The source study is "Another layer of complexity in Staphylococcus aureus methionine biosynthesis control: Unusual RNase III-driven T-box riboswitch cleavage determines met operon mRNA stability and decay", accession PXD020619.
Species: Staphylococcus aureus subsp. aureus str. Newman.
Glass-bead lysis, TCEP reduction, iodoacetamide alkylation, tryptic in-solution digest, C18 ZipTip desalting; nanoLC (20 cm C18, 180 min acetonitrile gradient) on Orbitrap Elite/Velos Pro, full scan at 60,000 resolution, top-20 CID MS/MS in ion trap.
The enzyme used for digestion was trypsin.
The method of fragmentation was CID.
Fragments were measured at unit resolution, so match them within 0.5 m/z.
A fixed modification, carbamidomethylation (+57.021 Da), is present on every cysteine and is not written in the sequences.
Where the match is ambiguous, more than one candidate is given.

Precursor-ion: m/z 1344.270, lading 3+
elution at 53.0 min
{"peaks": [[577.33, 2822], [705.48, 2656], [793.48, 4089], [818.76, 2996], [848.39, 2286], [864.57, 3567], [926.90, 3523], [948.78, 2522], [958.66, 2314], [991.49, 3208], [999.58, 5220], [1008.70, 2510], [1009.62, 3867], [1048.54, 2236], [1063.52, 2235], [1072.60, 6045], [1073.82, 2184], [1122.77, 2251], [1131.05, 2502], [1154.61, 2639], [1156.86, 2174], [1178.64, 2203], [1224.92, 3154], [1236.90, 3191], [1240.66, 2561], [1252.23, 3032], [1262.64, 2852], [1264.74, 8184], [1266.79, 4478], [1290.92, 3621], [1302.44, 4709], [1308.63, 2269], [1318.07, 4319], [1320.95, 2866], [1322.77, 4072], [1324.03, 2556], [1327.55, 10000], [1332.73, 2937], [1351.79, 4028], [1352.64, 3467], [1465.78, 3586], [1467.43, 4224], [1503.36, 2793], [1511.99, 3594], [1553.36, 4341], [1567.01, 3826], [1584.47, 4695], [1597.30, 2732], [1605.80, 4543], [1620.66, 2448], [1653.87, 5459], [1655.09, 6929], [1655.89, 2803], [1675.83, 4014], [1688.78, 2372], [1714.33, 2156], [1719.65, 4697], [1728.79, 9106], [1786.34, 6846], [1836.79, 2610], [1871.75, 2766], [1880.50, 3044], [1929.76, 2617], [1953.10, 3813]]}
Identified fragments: 577.33 [y5], 705.48 [b8-NH3], 793.48 [y7], 864.57 [y8], 1009.62 [b11], 1063.52 [y10], 1072.60 [b22^2], 1224.92 [y23^2 or y36^3], 1264.74 [y12], 1351.79 [y13], 1352.64 [y13 M+1], 1465.78 [y14], 1511.99 [y29^2], 1584.47 [b32^2], 1653.87 [y16], 1836.79 [y36^2]
Matches: {"KSGSTGFGTSVNTSSNATSKDESFTSNSSNAQATDSVSER": "90%"}
Mods: none
Formula: C160H256N50O72
Explained intensity: 27%
Stretches of unproven order: K1-S4, T5-V11, N12-E22, S23-F24, T25-S26, S29-N30, A31-Q32, T34-D35, S36-R40